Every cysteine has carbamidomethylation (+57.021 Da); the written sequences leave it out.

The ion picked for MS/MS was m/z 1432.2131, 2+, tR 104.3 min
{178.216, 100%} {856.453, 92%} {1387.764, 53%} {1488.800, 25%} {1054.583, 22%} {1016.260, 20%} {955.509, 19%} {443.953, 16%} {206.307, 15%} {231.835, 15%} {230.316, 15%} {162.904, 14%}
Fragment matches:
y8: 856.453
y9: 955.509
y10: 1054.583
y13: 1387.764
y14: 1488.800
Candidate: SVGASDGSSWEGVGVTPHVVVPAEEALAR
Probability: 60%
Precursor neutral mass: 2862.412 Da

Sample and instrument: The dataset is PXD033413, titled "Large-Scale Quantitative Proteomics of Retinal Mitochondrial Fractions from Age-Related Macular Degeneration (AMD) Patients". The sample was taken from Homo sapiens. The sample: material: retinal pigment epithelium, organelle-enriched fraction; clinical group: no AMD (Minnesota Grading System stage 1). The proteins underwent trypsin digestion. Measured on Orbitrap Fusion Lumos.